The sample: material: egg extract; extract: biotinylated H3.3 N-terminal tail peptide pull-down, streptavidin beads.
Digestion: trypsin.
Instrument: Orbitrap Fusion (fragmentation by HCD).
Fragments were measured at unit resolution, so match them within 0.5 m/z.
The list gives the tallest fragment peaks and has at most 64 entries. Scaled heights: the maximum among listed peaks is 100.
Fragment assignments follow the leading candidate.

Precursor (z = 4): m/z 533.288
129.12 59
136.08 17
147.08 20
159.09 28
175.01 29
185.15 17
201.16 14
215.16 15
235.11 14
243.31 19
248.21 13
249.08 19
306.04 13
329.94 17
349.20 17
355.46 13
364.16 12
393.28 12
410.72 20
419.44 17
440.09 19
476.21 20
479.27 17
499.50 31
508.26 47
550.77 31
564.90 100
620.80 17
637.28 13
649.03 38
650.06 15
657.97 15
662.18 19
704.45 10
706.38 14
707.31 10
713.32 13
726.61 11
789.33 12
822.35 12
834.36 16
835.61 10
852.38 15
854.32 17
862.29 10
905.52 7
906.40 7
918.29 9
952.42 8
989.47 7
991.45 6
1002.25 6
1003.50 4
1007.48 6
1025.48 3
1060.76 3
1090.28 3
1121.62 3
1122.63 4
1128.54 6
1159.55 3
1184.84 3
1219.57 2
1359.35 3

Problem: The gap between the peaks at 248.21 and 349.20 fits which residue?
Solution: The spacing comes out at 100.99. That corresponds to threonine (T), residue mass 101.05.

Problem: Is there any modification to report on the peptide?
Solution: Modifications to report: none.

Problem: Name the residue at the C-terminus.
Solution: K = lysine.

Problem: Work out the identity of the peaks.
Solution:
- y1-H2O, 129.12
- y1, 147.08
- y3++, 175.01
- y2, 248.21
- y3, 349.20
- b7++, 393.28
- b13+++, 476.21
- b9-H2O++, 499.50
- b9++, 508.26
- b10++, 564.90
- b12++, 649.03
- b18+++, 662.18
- b13-H2O++, 704.45
- b13++, 713.32
- y7, 834.36
- y8, 905.52
- y9, 1002.25
- b10, 1128.54

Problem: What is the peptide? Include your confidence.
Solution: HGLHALRETLPAEQDLTTK - near certain, 99%

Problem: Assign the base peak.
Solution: It is b10++ at m/z 564.90: the first 10 residues (HGLHALRETL), charge 2+.

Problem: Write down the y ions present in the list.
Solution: y1, y2, y3, y7, y8 and y9.